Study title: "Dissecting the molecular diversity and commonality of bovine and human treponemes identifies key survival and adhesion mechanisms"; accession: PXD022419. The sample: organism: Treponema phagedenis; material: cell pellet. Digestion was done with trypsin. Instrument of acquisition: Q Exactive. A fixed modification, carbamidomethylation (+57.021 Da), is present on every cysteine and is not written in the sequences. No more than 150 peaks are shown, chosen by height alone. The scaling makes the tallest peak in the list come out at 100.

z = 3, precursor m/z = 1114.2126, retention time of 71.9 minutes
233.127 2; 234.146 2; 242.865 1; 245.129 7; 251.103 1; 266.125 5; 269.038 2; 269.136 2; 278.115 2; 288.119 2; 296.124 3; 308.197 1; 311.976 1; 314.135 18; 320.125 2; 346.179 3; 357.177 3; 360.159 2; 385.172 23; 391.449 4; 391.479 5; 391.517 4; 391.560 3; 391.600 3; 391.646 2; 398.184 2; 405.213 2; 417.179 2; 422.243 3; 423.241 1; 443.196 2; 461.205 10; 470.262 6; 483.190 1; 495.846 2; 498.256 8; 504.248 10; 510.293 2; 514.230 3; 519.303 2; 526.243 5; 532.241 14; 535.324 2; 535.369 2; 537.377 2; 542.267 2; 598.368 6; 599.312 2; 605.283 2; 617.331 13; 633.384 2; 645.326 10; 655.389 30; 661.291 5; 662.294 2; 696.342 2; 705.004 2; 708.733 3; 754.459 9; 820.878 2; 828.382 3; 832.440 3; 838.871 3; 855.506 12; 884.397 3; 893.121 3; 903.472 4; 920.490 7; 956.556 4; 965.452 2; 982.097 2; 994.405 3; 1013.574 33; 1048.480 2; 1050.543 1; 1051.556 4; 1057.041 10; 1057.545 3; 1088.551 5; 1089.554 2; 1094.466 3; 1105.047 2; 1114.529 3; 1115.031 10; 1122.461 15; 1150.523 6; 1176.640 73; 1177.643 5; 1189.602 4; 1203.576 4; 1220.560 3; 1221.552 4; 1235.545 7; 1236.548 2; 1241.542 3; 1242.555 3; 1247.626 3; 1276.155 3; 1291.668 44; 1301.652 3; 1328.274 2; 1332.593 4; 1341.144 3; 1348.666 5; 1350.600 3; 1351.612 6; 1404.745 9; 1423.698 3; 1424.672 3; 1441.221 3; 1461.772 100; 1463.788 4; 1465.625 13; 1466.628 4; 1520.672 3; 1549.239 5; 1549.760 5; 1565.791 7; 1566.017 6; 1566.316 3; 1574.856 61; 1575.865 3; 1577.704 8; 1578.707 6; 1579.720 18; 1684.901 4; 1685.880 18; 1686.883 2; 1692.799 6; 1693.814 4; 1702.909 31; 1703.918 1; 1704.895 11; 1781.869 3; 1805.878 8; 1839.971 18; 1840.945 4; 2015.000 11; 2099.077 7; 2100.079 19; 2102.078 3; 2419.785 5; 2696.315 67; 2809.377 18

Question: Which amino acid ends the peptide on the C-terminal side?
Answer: Arginine, R.

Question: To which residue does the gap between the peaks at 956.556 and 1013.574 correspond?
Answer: That is a gap of 57.018, so it matches glycine (G) (residue mass 57.021).

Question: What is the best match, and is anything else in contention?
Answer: FPTDAIGFDYNPYHQIGIDYGTTVGPVNLR [very strong]

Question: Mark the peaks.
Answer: 598.37 y5; 655.39 y6; 754.46 y7; 855.51 y8; 956.56 y9; 1013.57 y10; 1176.64 y11; 1291.67 y12; 1404.75 y13; 1461.77 y14; 1574.86 y15; 1702.91 y16; 1839.97 y17; 920.49 y17^2+; 2100.08 y19; 1050.54 y19^2+; 2696.32 y24; 1348.67 y24^2+; 2809.38 y25; 245.13 b2; 346.18 b3; 461.21 b4; 532.24 b5; 645.33 b6; 1241.54 b11; 1684.90 y16-H2O; 1685.88 y16-NH3; 443.20 b4-H2O; 514.23 b5-H2O; 504.25 a5; 617.33 a6; 266.13 internal HQ; 278.12 internal YN; 288.12 internal TDA; 296.12 internal PTD-H2O; 314.14 internal PTD; 320.13 internal GFD; 357.18 internal DAIG; 385.17 internal PTDA; 398.18 internal PYH; 483.19 internal GFDY; 498.26 internal PTDAI; 526.24 internal PYHQ; 1177.64 y11 isotope; 1242.56 b11 isotope; 1575.87 y15 isotope; 1686.88 y16-NH3 isotope; 1703.92 y16 isotope

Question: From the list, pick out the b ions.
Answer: b2, b3, b4, b5, b6 and b11.